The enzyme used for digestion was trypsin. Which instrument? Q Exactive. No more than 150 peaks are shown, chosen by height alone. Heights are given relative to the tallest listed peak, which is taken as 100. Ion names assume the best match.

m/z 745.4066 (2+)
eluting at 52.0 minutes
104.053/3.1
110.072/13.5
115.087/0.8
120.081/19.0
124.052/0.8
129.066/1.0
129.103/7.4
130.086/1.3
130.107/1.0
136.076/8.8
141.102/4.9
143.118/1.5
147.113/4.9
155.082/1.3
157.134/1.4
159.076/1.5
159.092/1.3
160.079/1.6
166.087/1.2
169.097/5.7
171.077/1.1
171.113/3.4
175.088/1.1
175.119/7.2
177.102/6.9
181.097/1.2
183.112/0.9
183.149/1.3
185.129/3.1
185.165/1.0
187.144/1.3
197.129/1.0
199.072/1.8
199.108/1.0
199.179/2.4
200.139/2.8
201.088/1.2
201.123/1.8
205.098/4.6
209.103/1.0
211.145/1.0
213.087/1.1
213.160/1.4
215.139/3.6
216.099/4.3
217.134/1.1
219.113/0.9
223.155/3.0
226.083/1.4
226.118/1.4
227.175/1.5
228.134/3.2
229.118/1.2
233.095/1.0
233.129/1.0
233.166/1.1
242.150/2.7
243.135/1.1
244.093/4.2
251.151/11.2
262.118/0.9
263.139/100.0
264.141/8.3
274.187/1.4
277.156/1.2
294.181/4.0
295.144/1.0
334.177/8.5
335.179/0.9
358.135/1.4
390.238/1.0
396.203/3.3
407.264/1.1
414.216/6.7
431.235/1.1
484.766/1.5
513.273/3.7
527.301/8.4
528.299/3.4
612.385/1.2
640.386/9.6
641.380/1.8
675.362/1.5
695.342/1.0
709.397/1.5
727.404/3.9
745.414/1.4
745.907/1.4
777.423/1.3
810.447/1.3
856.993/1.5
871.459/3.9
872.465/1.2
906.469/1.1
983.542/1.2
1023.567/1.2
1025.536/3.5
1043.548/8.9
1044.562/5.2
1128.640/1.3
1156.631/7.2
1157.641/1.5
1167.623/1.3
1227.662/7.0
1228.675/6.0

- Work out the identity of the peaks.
  166.087 = y1 +F; 263.139 = y2 +P; 334.177 = y3 +A; 251.151 = b2 +HL; 414.216 = b3 +Y; 527.301 = b4 +L; 640.386 = b5 +L; 727.404 = b6 +S; 1043.548 = b10; 1156.631 = b11 +L; 1227.662 = b12 +A; 396.203 = b3-H2O; 709.397 = b6-H2O; 810.447 = b7-H2O; 484.766 = b9-H2O^2; 1025.536 = b10-H2O; 513.273 = b10-H2O^2; 223.155 = a2; 612.385 = a5; 1128.640 = a11; 141.102 = AP-CO internal; 143.118 = GL-CO internal; 157.134 = LA-CO internal; 159.076 = TG internal; 169.097 = AP internal; 171.113 = GL internal; 183.112 = LS-H2O internal; 185.129 = LA internal; 199.179 = LL-CO internal; 201.123 = LS internal; 216.099 = GTG internal; 227.175 = LL internal; 242.150 = GLA internal; 277.156 = LY internal; 390.238 = LYL internal; 110.072 = immonium H; 120.081 = immonium F; 136.076 = immonium Y; 264.141 = y2 isotope; 335.179 = y3 isotope; 1157.641 = b11 isotope; 1228.675 = b12 isotope

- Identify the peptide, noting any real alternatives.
  HLYLLSTGTGLAPF
Match confidence: 0.99

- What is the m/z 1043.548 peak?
  The ion b10 accounts for m/z 1043.548: the first 10 residues (HLYLLSTGTG), charge 1+.

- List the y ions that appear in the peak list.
  y1, y2 and y3.

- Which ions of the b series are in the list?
  b2, b3, b4, b5, b6, b10, b11 and b12.

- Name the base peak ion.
  m/z 263.139 is assigned as y2, that is, the last 2 residues (PF), charge 1+.